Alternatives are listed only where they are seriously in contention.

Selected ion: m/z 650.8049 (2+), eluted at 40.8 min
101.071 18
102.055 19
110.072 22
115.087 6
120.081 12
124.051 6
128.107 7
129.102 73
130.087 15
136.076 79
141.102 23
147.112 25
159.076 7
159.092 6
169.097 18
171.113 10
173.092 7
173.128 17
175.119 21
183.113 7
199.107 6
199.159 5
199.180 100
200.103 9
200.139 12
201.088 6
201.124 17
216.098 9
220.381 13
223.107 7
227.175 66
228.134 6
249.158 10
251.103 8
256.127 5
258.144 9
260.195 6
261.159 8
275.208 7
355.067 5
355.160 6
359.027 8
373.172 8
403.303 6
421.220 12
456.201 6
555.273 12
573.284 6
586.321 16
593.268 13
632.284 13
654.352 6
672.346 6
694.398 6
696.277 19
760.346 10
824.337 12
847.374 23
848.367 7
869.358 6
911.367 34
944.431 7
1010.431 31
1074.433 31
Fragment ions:
| m/z | ion |
|---|---|
| 101.071 | imm Q |
| 136.076 | imm Y |
| 175.119 | y1 |
| 199.180 | a2 |
| 227.175 | b2 |
| 421.220 | y3 |
| 593.268 | y5 |
| 632.284 | y6-CH4SO |
| 696.277 | y6 |
| 824.337 | y7 |
| 847.374 | y8-CH4SO |
| 911.367 | y8 |
| 1010.431 | y9-CH4SO |
| 1074.433 | y9 |
Possible identities: {"ILYSQCGDVM[Oxidation]R": "99%"}
Formula: C54H89N15O18S2
Error: +0.1 ppm
Matched intensity: 46%
Bonds covered: 7 of 10
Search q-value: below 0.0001
Stretches of unproven order: G7-D8, V9-M10

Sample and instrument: Sample from Homo sapiens. The proteins had been digested by trypsin. The instrument in this experiment was Q Exactive HF-X; ions were fragmented by HCD.